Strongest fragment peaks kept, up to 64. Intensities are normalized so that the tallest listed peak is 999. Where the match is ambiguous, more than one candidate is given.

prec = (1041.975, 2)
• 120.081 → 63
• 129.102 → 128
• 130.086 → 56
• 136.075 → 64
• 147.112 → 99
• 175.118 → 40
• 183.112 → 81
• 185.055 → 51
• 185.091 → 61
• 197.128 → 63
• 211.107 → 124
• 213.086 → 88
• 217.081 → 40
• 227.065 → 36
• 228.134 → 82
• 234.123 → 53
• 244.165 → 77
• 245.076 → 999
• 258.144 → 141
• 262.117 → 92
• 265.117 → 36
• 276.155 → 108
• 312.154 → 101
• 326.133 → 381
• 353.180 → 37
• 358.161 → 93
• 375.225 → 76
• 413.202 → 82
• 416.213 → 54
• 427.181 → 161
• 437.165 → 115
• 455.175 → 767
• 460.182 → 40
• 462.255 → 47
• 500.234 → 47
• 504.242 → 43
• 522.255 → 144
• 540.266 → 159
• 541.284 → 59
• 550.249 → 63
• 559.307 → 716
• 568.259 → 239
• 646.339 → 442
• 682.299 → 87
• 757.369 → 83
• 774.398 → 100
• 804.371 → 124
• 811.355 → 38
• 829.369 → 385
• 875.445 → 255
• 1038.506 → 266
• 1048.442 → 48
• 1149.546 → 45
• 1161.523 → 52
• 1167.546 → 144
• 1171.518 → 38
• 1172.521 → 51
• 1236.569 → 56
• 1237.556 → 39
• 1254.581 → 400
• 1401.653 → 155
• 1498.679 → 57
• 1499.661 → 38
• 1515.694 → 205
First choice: (pyro)-QVDEINFSEYTQSPSVEK, firm
Elemental formula: C91H135N21O35; Theoretical neutral mass: 2081.9429 Da; Intensity explained: 87%; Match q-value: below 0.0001; Protein match: Transcription initiation factor TFIID subunit 7-like (Taf7l, Q9D3R9); Protein positions: 255-272; Protein's organism: Mus musculus; Measured neutral mass: 2081.935 Da; Residues whose order the peaks leave open: Q1-V2
Peaks accounted for:
245.076 int DE
455.175 b4+
559.307 y5+
646.339 y6+
1254.581 y11+
829.369 b7+
326.133 b3+
1038.506 y9+
875.445 y8+
568.259 b5+
1515.694 y13+
427.181 a4+
540.266 a5+
1401.653 y12+
1167.546 y10+
258.144 y2-H2O+
129.102 y1-H2O+
211.107 b2+
437.165 b4-H2O+
276.155 y2+
774.398 y7+
147.112 y1+
358.161 int DEI
262.117 int NF
682.299 b6+
757.369 y7-NH3+
413.202 int PSVE
228.134 int IN
183.112 a2+
375.225 y3+
136.075 imm(Y)
550.249 b5-H2O+
120.081 imm(F)
185.091 int SP
130.086 y1-NH3+
1236.569 y11-H2O+
234.123 int NF-CO
462.255 y4+
1149.546 y10-H2O+
504.242 int EINF
217.081 int SE
1237.556 y11-NH3+
811.355 b7-H2O+
265.117 int YT
227.065 int DE-H2O

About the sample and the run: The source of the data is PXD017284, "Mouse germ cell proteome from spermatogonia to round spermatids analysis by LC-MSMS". Organism of origin: Mus musculus. Experimental condition: material: male germ cells; fraction: fraction 1. For digestion, trypsin was used. Setup: Q Exactive HF, HCD.